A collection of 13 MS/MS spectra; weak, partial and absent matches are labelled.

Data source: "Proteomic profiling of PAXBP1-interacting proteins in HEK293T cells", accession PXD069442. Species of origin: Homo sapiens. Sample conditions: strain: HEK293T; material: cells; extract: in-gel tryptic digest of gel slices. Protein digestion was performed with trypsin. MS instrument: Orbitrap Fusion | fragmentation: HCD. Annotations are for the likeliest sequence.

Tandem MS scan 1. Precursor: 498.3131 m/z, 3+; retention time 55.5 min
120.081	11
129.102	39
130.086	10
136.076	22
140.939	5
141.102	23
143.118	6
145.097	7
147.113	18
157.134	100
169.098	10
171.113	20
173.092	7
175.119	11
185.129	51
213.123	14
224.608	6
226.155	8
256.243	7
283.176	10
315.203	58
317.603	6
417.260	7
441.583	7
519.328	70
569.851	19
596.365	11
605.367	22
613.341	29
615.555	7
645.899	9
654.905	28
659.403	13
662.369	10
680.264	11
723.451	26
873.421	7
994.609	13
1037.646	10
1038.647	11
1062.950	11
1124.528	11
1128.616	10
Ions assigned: 129.10 = y1-H2O | 130.09 = y1-NH3 | 141.10 = internal PA-CO | 143.12 = internal VA-CO | 145.10 = internal AT-CO | 147.11 = y1 | 157.13 = a2 | 169.10 = internal PA | 171.11 = internal VA | 173.09 = internal AT | 185.13 = b2 | 283.18 = internal PGK | 315.20 = y3 | 519.33 = y11 2+ | 569.85 = y12 2+ | 596.37 = y13-H2O 2+ | 605.37 = y13 2+ | 645.90 = y14-H2O 2+ | 654.91 = y14 2+ | 994.61 = b11 | 1037.65 = y11 | 1038.65 = y11 13C
Interpretation: ALVATPGKKGAAIPAK
Estimated confidence: 0.90
Monoisotopic mass: 1491.9137 Da
Explained intensity: 70%
Order taken from the database: A1-L2, P6-A11, A12-I13, P14-A15

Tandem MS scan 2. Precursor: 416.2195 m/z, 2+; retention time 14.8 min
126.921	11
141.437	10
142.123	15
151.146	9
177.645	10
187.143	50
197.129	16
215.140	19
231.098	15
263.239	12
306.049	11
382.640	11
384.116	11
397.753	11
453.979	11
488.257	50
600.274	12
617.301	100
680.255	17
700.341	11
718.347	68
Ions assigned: 187.14 = a2 | 197.13 = b2-H2O | 215.14 = b2 | 231.10 = internal TE | 488.26 = y4 | 600.27 = y5-NH3 | 617.30 = y5 | 700.34 = y6-H2O | 718.35 = y6
Interpretation: LTEANQR
Estimated confidence: 0.95
Monoisotopic mass: 830.4246 Da
Explained intensity: 71%
Order taken from the database: A4-R7

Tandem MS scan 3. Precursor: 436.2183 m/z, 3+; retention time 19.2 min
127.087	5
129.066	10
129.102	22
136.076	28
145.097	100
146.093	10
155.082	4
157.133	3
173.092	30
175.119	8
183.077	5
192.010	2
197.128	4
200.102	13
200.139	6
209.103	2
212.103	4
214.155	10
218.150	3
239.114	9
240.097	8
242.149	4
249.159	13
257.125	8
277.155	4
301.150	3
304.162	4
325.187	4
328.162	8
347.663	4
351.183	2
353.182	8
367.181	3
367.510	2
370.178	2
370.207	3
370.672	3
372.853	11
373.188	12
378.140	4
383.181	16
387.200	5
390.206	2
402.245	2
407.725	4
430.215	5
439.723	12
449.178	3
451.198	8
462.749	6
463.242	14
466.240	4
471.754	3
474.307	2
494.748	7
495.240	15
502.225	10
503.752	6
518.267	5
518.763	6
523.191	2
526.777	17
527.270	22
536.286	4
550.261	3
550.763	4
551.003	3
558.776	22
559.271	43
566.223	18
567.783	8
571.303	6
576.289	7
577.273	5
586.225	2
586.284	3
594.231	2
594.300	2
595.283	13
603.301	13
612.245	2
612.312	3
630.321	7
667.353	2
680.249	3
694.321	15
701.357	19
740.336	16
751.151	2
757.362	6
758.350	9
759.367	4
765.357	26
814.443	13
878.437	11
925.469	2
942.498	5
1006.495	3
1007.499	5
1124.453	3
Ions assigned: 145.10 = a2 | 155.08 = b2-H2O | 173.09 = b2 | 175.12 = y1 | 200.10 = internal AQ | 200.14 = internal AK | 214.16 = internal QI-CO | 242.15 = internal QI | 257.13 = internal QQ | 301.15 = b3 | 304.16 = y2 | 328.16 = internal AQQ | 347.66 = y5 2+ | 351.18 = y6-CH4SO 2+ | 370.21 = internal QQI | 383.18 = y6 2+ | 387.20 = y3-CH4SO | 407.73 = y7-CH4SO 2+ | 430.22 = precursor-H2O 3+ | 439.72 = y7 2+ | 451.20 = y3 | 471.75 = y8-CH4SO 2+ | 494.75 = y8-H2O 2+ | 495.24 = y8-NH3 2+ | 502.23 = y4-CH4SO | 503.75 = y8 2+ | 558.78 = y9-H2O 2+ | 559.27 = y9-NH3 2+ | 566.22 = y4 | 567.78 = y9 2+ | 571.30 = y10-CH4SO 2+ | 594.30 = y10-H2O 2+ | 603.30 = y10 2+ | 630.32 = y5-CH4SO | 694.32 = y5 | 701.36 = y6-CH4SO | 765.36 = y6 | 814.44 = y7-CH4SO | 878.44 = y7 | 942.50 = y8-CH4SO | 1006.50 = y8
Interpretation: TAQQIAKDM(ox)ER
Estimated confidence: 0.99
Monoisotopic mass: 1305.6347 Da
Explained intensity: 58%
Order taken from the database: none

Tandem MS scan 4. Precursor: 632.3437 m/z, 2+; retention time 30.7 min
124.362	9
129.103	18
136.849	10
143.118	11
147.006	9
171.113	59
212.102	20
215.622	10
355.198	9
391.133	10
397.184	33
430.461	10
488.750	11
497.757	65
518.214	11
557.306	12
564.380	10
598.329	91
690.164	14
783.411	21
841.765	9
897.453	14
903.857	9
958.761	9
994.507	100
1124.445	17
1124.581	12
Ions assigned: 143.12 = a2 | 171.11 = b2 | 212.10 = internal PN | 397.18 = internal PNGQ | 488.75 = y10-H2O 2+ | 497.76 = y10 2+ | 598.33 = y6 | 783.41 = y8 | 897.45 = y9 | 994.51 = y10
Interpretation: VAVPNGQPPSAAR
Estimated confidence: 0.90
Monoisotopic mass: 1262.6731 Da
Explained intensity: 69%
Order taken from the database: V1-A2, G6-Q7, P8-R13

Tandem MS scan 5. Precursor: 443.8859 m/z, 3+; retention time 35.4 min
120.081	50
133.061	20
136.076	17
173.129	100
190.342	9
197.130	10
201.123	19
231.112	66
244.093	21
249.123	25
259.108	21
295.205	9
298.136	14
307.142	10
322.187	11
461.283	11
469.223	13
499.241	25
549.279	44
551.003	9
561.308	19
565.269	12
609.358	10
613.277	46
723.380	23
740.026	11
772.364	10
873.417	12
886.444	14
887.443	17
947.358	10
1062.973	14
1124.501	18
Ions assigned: 120.08 = immonium F | 136.08 = immonium Y | 173.13 = a2 | 201.12 = b2 | 461.28 = y4 | 499.24 = y8-NH3 2+ | 565.27 = y9 2+ | 723.38 = y6 | 886.44 = y7
Interpretation: SLDQYDFSRAK
Estimated confidence: 0.90
Monoisotopic mass: 1328.6361 Da
Explained intensity: 38%
Order taken from the database: S1-L2, D3-Q4, D6-F7, S8-K11

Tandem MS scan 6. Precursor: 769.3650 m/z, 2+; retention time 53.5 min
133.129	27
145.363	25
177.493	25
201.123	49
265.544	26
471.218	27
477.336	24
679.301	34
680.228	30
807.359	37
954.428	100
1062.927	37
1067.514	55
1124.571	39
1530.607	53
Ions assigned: 201.12 = a2 | 471.22 = b4 | 679.30 = y6 | 807.36 = y7 | 954.43 = y8 | 1067.51 = y9
Interpretation: DLNQLFQQDSSSR
Estimated confidence: 0.90
Monoisotopic mass: 1536.7168 Da
Explained intensity: 51%
Order taken from the database: D1-Q4, Q8-R13

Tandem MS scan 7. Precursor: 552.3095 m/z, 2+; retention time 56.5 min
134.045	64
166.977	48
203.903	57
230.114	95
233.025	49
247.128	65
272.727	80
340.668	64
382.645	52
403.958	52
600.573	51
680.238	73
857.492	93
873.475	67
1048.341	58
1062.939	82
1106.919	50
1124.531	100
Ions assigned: 134.05 = y1 | 230.11 = b2 | 247.13 = y2 | 857.49 = b7
Interpretation: TQWKLSLLD
Estimated confidence: 0.90
Monoisotopic mass: 1102.6023 Da
Explained intensity: 26%
Order taken from the database: T1-Q2, W3-L7

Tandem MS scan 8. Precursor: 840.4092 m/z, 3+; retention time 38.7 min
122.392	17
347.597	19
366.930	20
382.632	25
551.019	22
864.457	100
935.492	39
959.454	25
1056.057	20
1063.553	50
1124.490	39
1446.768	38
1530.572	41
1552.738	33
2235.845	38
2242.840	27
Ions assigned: 864.46 = y8 | 935.49 = y9 | 959.45 = b10 | 1063.55 = y10
Interpretation: SGGQVSKSNNPEDGVQAPSSTAVFR
Estimated confidence: 0.60
Other possibilities: something unlisted (0.40)

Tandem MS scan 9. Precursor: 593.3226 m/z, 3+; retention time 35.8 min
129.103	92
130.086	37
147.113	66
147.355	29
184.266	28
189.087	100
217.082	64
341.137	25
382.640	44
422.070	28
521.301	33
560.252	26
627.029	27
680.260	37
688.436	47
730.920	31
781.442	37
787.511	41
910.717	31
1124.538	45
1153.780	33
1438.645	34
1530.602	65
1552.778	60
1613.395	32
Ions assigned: 129.10 = y1-H2O | 130.09 = y1-NH3 | 147.11 = y1 | 189.09 = a2 | 217.08 = b2 | 521.30 = y14 3+ | 688.44 = y6 | 730.92 = y13 2+ | 781.44 = y14 2+ | 787.51 = y7
Interpretation: SETDKETSLVKQTLAK
Estimated confidence: 0.90
Monoisotopic mass: 1776.9469 Da
Explained intensity: 50%
Order taken from the database: S1-E2, D4-L9, K11-A15

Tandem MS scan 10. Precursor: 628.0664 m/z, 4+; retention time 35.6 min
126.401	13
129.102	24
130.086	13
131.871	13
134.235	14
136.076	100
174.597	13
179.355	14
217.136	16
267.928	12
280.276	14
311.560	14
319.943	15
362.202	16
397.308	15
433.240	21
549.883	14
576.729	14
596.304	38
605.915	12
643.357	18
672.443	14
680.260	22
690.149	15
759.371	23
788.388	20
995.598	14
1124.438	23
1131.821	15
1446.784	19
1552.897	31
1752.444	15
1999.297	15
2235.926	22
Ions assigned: 129.10 = y1-H2O | 130.09 = y1-NH3 | 136.08 = immonium Y | 217.14 = a2 | 362.20 = y3 | 433.24 = y4 | 596.30 = y5 | 643.36 = b6 | 759.37 = y6 | 788.39 = y14 2+
Interpretation: IMKAQAYQTGKDISTNYYASQK
Estimated confidence: 0.90
Monoisotopic mass: 2508.2319 Da
Explained intensity: 43%
Order taken from the database: I1-A6, Y7-Q8, T9-N16, S20-K22

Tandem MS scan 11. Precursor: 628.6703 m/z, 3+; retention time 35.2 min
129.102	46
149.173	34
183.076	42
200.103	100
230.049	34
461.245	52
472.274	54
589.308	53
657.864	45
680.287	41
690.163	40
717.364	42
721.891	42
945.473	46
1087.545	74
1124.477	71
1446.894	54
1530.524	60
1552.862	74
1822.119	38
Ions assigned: 183.08 = b2-NH3 | 200.10 = b2 | 461.25 = y4 | 589.31 = y5 | 657.86 = y11 2+ | 717.36 = y6 | 721.89 = y12 2+ | 1087.55 = y9
Interpretation: AQELQKVQELQQQSAR
Estimated confidence: 0.90
Monoisotopic mass: 1882.9861 Da
Explained intensity: 43%
Order taken from the database: A1-Q2, E3-L4, K6-V7, Q8-L10, Q13-R16

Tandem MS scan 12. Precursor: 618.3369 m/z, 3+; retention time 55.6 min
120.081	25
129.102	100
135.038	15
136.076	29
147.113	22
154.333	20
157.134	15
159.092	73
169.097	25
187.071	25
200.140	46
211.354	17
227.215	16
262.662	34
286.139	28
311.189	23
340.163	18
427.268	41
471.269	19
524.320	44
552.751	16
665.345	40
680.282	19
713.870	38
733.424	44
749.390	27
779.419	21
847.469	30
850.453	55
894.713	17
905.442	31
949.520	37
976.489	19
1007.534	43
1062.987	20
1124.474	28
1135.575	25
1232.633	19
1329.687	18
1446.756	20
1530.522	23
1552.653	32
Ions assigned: 129.10 = y1-H2O | 147.11 = y1 | 159.09 = immonium W | 169.10 = internal AP | 200.14 = a2 | 262.66 = b5 2+ | 311.19 = b6 2+ | 427.27 = b4 | 524.32 = b5 | 665.35 = y12 2+ | 713.87 = y13 2+ | 733.42 = y7 | 749.39 = y14 2+ | 847.47 = b8 | 1135.58 = y10 | 1232.63 = y11 | 1329.69 = y12
Interpretation: NLKAPPPESWNTVSGKK
Estimated confidence: 0.99
Monoisotopic mass: 1851.9843 Da
Explained intensity: 52%
Order taken from the database: N1-K3, S9-W10, N11-K16

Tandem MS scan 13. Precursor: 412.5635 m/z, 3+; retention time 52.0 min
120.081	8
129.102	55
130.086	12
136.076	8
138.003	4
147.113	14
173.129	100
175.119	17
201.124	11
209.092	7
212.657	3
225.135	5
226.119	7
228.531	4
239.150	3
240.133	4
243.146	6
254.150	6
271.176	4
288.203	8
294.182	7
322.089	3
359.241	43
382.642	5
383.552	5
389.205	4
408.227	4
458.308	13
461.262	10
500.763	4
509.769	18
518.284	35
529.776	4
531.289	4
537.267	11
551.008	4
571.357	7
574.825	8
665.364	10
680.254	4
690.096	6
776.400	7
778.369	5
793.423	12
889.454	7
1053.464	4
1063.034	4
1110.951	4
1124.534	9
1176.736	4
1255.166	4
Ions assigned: 120.08 = immonium F | 129.10 = y1-H2O | 130.09 = y1-NH3 | 147.11 = y1 | 173.13 = a2 | 201.12 = b2 | 243.15 = internal NK | 294.18 = y2 | 383.55 = y9 3+ | 408.23 = y3 | 461.26 = y7 2+ | 509.77 = y8-NH3 2+ | 518.28 = y8 2+ | 537.27 = y4 | 574.83 = y9 2+ | 665.36 = y5 | 776.40 = y6-NH3 | 793.42 = y6
Interpretation: SLNKQKENFK
Estimated confidence: 0.99
Monoisotopic mass: 1234.6670 Da
Explained intensity: 60%
Order taken from the database: none